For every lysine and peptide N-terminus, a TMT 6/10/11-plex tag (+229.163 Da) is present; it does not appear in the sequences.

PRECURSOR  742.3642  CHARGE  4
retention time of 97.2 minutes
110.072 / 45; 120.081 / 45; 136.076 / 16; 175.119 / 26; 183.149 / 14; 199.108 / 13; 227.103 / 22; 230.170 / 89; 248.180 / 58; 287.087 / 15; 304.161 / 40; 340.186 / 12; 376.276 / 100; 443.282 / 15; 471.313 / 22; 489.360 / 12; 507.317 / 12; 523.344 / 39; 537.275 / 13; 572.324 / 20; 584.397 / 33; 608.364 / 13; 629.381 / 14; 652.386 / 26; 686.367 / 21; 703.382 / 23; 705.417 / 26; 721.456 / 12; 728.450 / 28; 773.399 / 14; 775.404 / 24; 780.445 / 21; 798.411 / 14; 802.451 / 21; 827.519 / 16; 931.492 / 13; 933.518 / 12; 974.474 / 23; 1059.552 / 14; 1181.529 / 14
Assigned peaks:
- y1, 376.276
- whole tag, 230.170
- imm F, 120.081
- y2, 523.344
- y3, 652.386
- b9, 974.474
- y4, 780.445
- b6, 686.367
- b4, 572.324
- b3, 443.282
- b7, 773.399
Best candidate: AAAEGGSSNVFSM(ox)FDQTQIQEFK
How sure: very likely, 90%
Chemical formula: C124[13C]8H202N30[15N]2O43S; Calculated monoisotopic mass: 2965.4533 Da; Backbone bonds with an ion: 9 of 22; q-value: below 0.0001

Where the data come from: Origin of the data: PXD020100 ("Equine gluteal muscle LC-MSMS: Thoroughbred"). Sample: Equus caballus. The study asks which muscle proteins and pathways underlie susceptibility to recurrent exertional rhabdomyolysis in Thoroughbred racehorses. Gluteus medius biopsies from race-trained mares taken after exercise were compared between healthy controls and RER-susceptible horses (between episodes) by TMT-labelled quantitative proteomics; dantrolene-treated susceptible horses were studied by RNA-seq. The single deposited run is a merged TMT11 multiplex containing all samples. Sample details: strain: Thoroughbred; material: gluteus medius muscle; mixed groups: 5 RER-susceptible and 5 control horses in one TMT11 multiplex. The digestion used trypsin. Data were collected on Q Exactive HF.